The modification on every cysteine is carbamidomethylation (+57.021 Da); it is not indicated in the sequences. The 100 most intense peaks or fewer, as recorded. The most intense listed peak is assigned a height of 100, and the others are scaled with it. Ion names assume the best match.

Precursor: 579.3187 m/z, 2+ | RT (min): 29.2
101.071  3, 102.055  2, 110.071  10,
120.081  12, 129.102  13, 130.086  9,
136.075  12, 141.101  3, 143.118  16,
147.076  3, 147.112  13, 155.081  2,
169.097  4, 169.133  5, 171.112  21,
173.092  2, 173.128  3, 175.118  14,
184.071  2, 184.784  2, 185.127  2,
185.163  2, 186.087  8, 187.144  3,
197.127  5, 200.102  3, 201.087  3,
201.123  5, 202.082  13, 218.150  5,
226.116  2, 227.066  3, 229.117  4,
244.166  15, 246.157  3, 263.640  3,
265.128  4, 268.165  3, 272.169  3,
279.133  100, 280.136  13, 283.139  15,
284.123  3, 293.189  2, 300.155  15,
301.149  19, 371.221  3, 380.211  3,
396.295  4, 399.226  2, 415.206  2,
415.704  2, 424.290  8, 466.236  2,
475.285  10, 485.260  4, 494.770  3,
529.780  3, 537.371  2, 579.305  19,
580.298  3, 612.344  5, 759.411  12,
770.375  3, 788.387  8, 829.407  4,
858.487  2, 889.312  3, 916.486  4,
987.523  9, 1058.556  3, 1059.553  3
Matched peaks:
147.112  y1
218.150  y2
475.285  y5
612.344  y6
759.411  y7
380.211  y7++
858.487  y8
987.523  y9
1058.556  y10
529.780  y10++
171.112  b2
300.155  b3
399.226  b4
770.375  b7
129.102  y1-H2O
130.086  y1-NH3
201.123  y2-NH3
371.221  y4-NH3
485.260  y9-H2O++
143.118  a2
102.055  imm E
110.071  imm H
120.081  imm F
1059.553  y10 M+1
Peptide call: VAEVFHSVAAK [0.99]
Modified residues: none
Precursor error: -1.0 ppm
Matched intensity: 34%
Bonds covered: 9 of 10
Precursor neutral mass: 1156.623 Da

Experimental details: Digestion of the proteins employed trypsin. Spectra from Q Exactive.